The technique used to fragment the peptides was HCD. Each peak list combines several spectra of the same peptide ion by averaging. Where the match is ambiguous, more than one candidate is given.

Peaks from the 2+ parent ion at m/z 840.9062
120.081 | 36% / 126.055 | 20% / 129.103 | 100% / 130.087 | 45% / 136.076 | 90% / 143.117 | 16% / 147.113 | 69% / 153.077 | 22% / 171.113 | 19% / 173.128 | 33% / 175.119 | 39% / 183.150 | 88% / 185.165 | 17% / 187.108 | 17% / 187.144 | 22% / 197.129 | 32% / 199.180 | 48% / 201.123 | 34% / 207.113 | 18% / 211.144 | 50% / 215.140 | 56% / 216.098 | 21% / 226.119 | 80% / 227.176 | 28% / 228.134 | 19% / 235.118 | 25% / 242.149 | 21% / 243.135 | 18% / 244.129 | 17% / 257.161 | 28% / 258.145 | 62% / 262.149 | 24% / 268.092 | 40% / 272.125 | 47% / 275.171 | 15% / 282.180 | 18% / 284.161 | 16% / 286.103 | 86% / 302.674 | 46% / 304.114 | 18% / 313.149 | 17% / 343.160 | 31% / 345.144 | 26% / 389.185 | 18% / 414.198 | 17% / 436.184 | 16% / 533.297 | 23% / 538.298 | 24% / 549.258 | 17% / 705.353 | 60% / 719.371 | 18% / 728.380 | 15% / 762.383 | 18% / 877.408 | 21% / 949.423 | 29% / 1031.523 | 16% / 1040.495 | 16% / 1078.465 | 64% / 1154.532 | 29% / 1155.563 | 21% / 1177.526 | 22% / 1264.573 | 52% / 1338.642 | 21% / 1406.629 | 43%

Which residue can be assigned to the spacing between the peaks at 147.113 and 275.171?
The separation is 128.058, consistent with glutamine (Q) at residue mass 128.059.

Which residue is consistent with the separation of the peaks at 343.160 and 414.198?
That is a gap of 71.038, so it matches alanine (A) (residue mass 71.037).

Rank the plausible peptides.
GDVAALNVDALTEDQK + a sodium ion in place of a proton (+21.982 Da) (site open)
Est. probability: 99%

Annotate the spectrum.
y_1-H2O	129.103
y_1	147.113
y_2-NH3	258.145
y_13^2	705.353
b_3	272.125
y_1-NH3	130.087
b_14	1406.629
b_4	343.160
y_10	1154.532
y_2-H2O	257.161
b_9	877.408
y_12	1338.642
VAA internal	242.149
a_3	244.129
b_5	414.198
y_9	1040.495
y_2	275.171

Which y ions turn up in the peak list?
y1, y2, y9, y10, y12 and y13.